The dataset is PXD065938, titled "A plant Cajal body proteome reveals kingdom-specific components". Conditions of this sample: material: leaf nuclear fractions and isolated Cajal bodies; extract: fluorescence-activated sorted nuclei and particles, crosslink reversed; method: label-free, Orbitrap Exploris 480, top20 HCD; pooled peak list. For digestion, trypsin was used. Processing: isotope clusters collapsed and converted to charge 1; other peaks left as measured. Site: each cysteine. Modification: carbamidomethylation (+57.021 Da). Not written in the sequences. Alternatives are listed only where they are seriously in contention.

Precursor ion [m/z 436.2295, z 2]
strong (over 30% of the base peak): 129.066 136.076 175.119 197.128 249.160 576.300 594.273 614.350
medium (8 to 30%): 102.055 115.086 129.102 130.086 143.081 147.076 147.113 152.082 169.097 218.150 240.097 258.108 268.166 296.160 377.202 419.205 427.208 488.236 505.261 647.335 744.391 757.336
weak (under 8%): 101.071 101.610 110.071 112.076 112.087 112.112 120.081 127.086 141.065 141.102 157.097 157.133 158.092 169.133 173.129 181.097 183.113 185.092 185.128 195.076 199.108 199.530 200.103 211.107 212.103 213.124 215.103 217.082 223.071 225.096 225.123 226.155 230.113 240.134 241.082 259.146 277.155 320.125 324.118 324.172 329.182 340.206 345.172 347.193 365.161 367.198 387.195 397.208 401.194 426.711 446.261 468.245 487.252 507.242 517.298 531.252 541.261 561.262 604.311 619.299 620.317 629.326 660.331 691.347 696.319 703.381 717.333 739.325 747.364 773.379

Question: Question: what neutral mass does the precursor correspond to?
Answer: Evaluating 2 × (m/z − 1.00728) gives 870.444 Da.

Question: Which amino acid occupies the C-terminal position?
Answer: Lysine, i.e. K.

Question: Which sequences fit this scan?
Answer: EQPAVEAK 0.99

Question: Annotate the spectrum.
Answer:
* 147.11 = y1
* 218.15 = y2
* 347.19 = y3
* 446.26 = y4
* 517.30 = y5
* 614.35 = y6
* 258.11 = b2
* 129.10 = y1-H2O
* 130.09 = y1-NH3
* 329.18 = y3-H2O
* 240.10 = b2-H2O
* 241.08 = b2-NH3
* 102.06 = a1
* 230.11 = a2
* 268.17 = PAV internal
* 397.21 = PAVE internal
* 468.25 = PAVEA internal
* 101.07 = immonium Q